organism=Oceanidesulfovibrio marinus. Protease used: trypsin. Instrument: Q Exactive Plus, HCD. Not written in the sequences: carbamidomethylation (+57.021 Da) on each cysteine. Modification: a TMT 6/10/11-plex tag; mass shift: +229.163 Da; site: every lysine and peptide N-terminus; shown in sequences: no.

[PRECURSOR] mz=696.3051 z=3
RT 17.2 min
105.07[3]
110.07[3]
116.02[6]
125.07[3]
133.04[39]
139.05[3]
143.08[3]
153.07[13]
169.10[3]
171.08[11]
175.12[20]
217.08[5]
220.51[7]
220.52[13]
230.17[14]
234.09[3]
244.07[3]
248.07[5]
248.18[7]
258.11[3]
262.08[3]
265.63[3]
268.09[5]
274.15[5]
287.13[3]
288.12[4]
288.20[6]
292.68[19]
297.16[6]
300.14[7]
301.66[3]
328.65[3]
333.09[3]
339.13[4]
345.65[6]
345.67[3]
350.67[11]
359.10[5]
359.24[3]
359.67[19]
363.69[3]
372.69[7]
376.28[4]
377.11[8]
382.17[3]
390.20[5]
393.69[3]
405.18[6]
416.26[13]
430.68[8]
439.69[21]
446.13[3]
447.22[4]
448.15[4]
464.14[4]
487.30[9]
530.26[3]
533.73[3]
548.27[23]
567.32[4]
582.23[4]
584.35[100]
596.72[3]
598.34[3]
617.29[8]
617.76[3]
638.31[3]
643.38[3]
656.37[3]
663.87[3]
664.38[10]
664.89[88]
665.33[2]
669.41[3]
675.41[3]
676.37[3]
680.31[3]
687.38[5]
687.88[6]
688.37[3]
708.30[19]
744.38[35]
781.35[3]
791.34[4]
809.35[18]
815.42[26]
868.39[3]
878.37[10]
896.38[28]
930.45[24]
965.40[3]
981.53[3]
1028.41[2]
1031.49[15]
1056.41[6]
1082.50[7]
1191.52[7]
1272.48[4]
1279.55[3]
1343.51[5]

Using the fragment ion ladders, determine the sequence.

Precursor m/z 696.3051, charge 3+, neutral mass 2085.893 Da.

y series, C-terminal residue first, counted from water plus a proton (19.018):
y1 175.12: +156.10 = R
y2 288.20: +113.08 = L/I
y3 359.24: +71.04 = A
y4 416.26: +57.02 = G
y5 487.30: +71.04 = A
y6 584.35: +97.05 = P
y7 744.38: +160.03 = C(+57.02)
y8 815.42: +71.04 = A
y9 930.45: +115.03 = D
y10 1031.49: +101.04 = T
y11 1191.52: +160.03 = C(+57.02)
Subtracting the last y ion from MH+: 895.38 = residues not identified by this step

b fragments, read from the N-terminus, starting with one proton (1.007):
b1 390.20: +389.19 = C(+57.02) with the terminal +229.16
b2 447.22: +57.02 = G
b3 548.27: +101.05 = T
b4 708.30: +160.03 = C(+57.02)
b5 809.35: +101.05 = T
b6 896.38: +87.03 = S
b7 1056.41: +160.03 = C(+57.02)
b9 1272.48: +216.07 = possibly D + T, or E + S (order not shown)
b10 1343.51: +71.03 = A

matched_peptide = CGTCTSCTDACPAGAIR; calculated_mass = 2085.890 Da. Caveat: nothing in these steps tells L from I.

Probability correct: 99%
Peaks accounted for: 584.35 y6; 133.04 imm(C(cam)); 744.38 y7; 896.38 b6; 815.42 y8; 930.45 y9; 548.27 b3; 175.12 y1; 708.30 b4; 292.68 y6(2+); 809.35 b5; 1031.49 y10; 230.17 intact tag; 416.26 y4; 878.37 b6-18; 487.30 y5; 377.11 internal CTD; 372.69 y7(2+); 1191.52 y11; 1056.41 b7; 288.20 y2; 297.16 internal PAGA; 359.10 internal CTD-18; 217.08 internal TD; 248.07 internal SC; 390.20 b1; 1343.51 b10; 288.12 internal TDA; 1272.48 b9; 567.32 y6-17; 791.34 b5-18; 464.14 internal SCTD; 447.22 b2; 448.15 internal CTDA; 680.31 a4; 781.35 a5; 359.24 y3; 234.09 internal TC-28; 262.08 internal TC; 169.10 internal PA; 868.39 a6; 530.26 b3-18; 244.07 internal TC-18